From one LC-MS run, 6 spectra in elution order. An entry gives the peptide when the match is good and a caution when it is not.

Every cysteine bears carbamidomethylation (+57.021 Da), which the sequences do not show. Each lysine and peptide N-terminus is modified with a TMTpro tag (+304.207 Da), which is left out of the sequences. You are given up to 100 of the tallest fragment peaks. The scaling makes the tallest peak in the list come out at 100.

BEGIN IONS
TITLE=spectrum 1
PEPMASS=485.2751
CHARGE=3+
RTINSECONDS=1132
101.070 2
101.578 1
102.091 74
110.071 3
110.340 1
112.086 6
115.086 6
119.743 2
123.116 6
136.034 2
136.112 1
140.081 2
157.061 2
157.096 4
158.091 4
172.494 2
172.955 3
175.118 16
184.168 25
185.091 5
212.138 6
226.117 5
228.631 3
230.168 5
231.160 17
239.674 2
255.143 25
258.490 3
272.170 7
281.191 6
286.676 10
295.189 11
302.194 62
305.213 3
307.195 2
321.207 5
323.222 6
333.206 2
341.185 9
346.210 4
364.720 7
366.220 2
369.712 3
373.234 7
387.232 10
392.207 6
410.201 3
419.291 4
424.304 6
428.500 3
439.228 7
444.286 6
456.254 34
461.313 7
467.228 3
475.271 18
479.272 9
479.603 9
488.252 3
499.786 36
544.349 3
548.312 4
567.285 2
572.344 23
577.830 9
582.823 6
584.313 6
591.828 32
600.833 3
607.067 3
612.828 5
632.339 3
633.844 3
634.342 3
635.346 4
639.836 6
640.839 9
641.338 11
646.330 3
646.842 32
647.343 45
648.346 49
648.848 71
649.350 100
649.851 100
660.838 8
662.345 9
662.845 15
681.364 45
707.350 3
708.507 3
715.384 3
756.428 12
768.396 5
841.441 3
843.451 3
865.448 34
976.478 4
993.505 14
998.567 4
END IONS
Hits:
  RQPSPQPSPR - 99%
Theoretical neutral mass: 1452.8122 Da
Intensity explained: 34%
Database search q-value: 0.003
Interpreted peaks: {"y6": 681.364, "b6(2+)": 499.786, "y8": 865.448, "y4": 456.254, "b8(2+)": 591.828, "y2-NH3": 255.143, "b2-NH3": 572.344, "b1(2+)": 231.160, "y1": 175.118, "y9": 993.505, "b4-NH3": 756.428, "b2(2+)": 295.189, "b2-NH3(2+)": 286.676, "b4(2+)": 387.232, "parent-NH3(3+)": 479.603, "parent-H2O(3+)": 479.272, "y6(2+)": 341.185, "b1": 461.313, "y2": 272.170, "y4-NH3": 439.228, "b8-H2O(2+)": 582.823, "R-NH3 immonium": 112.086, "y5": 584.313, "y7": 768.396, "y1-NH3": 158.091, "b6": 998.567, "y9-NH3": 976.478, "b7(2+)": 548.312, "internal QPSP": 410.201, "y9-H2O(2+)": 488.252, "y4(2+)": 228.631, "cleaved tag": 305.213, "Q immonium": 101.070, "y5-NH3": 567.285}

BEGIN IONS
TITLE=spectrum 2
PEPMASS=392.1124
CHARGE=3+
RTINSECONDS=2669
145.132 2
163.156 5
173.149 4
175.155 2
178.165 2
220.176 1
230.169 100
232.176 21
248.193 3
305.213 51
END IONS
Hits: unassigned

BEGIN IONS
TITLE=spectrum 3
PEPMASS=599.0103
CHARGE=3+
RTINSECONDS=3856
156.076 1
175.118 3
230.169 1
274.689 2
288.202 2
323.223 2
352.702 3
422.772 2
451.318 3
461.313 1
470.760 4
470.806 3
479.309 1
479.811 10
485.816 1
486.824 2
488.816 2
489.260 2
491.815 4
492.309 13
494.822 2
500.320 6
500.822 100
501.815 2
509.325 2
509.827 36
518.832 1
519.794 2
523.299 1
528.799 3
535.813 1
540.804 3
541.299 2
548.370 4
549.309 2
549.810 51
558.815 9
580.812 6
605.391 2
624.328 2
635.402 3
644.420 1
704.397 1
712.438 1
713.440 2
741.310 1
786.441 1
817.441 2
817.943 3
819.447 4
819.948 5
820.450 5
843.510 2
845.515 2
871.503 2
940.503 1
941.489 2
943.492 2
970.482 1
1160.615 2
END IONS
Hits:
  RAGDVLEDSPK - 90%
Theoretical neutral mass: 1794.0133 Da
Intensity explained: 9%
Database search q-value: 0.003
Interpreted peaks: {"b8(2+)": 580.812, "y2": 548.370, "b4(2+)": 352.702, "y3": 635.402, "y1": 451.318, "b8": 1160.615, "b9(2+)": 624.328, "y2(2+)": 274.689, "b7(2+)": 523.299, "b4": 704.397, "b5-NH3": 786.441, "b1": 461.313}

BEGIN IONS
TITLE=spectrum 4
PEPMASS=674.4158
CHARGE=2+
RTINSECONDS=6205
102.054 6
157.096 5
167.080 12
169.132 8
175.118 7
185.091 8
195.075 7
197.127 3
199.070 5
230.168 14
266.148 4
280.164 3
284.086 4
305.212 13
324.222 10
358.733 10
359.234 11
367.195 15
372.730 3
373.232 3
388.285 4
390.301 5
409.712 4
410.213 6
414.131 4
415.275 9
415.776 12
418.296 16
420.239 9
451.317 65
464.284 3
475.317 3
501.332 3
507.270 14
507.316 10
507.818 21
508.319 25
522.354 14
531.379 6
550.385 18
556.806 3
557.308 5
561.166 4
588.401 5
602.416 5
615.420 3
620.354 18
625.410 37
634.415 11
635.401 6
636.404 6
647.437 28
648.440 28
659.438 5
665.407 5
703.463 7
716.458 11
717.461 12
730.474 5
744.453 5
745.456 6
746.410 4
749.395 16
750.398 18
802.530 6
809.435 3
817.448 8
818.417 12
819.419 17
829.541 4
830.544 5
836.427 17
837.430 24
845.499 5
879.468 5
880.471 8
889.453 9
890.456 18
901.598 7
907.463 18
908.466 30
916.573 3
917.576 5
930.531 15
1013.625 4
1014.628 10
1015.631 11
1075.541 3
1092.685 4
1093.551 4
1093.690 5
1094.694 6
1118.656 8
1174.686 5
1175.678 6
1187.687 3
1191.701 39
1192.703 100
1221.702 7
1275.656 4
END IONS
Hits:
  LLATVVSGQR - 90%
Theoretical neutral mass: 1346.8206 Da
Intensity explained: 10%
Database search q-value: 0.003
Interpreted peaks: {"b1": 418.296, "y9": 930.531, "cleaved tag": 305.212, "y8": 817.448, "b6": 901.598, "y1": 175.118, "b4": 703.463, "b5": 802.530, "b2": 531.379, "a1": 390.301, "parent-H2O(2+)": 665.407, "b3": 602.416, "y7": 746.410}

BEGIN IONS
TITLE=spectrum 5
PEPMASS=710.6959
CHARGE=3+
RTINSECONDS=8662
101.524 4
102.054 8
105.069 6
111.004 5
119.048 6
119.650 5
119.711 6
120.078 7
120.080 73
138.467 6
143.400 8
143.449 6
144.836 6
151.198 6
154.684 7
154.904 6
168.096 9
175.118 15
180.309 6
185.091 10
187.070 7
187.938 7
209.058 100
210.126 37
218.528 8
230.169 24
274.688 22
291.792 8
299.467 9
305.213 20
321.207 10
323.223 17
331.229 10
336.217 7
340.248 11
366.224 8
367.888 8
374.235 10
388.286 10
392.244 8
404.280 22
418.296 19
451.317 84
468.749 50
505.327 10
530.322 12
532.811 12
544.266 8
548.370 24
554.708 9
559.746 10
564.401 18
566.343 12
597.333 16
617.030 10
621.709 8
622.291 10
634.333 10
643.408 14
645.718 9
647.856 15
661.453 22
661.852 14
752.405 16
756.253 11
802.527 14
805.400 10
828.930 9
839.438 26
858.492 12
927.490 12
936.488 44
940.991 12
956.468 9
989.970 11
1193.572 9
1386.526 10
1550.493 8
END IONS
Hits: none found

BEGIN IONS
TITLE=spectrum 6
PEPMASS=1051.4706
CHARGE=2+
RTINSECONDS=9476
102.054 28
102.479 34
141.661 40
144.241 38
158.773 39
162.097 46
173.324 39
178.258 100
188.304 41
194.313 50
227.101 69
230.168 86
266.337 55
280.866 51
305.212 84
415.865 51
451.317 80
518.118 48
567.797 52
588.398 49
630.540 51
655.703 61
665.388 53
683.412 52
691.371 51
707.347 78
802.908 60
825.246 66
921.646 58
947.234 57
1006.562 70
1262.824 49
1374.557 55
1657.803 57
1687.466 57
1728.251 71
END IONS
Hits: unknown

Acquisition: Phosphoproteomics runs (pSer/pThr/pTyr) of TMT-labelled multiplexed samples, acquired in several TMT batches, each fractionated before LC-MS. Sample conditions: fraction: 6. Proteins were cut into peptides with trypsin. Method used for fragmentation: HCD.